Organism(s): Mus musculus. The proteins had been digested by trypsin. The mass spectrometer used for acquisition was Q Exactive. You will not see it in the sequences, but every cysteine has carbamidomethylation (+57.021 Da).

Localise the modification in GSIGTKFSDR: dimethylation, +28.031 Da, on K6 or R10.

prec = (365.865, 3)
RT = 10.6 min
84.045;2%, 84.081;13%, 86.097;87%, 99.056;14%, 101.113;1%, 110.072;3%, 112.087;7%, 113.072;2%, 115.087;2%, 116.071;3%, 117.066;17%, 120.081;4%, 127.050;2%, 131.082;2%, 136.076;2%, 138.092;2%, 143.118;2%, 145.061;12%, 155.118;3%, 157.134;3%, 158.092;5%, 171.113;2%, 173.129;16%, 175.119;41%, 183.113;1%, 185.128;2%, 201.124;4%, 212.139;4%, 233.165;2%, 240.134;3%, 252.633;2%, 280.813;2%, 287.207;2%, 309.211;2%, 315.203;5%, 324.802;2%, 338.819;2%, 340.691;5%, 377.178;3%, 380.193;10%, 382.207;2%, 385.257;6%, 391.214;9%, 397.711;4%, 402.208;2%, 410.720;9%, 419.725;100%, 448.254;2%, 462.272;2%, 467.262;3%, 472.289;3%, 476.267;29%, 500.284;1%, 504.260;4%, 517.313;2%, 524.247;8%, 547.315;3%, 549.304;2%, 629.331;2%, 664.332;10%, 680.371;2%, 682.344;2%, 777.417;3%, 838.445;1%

Compatible with y1 at 175.119, y3 at 377.178 and y4 at 524.247: K6. Not compatible: R10. K6 carries the modification: GSIGTK[Dimethyl]FSDR.

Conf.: 0.90
Peak assignments: 175.119 -> y1 | 377.178 -> y3 | 524.247 -> y4 | 680.371 -> y5 | 340.691 -> y5++ | 391.214 -> y6++ | 838.445 -> y7 | 419.725 -> y7++ | 476.267 -> y8++ | 145.061 -> b2 | 158.092 -> y1-NH3 | 382.207 -> y6-H2O++ | 410.720 -> y7-H2O++ | 467.262 -> y8-H2O++ | 127.050 -> b2-H2O | 240.134 -> b3-H2O | 117.066 -> a2 | 143.118 -> int(IG-CO) | 171.113 -> int(IG) | 173.129 -> int(SI-CO) | 183.113 -> int(SI-H2O) | 201.124 -> int(SI) | 315.203 -> int(GTK[Dimethyl]) | 462.272 -> int(GTK[Dimethyl]F) | 86.097 -> imm. L/I | 112.087 -> imm. R-NH3 | 120.081 -> imm. F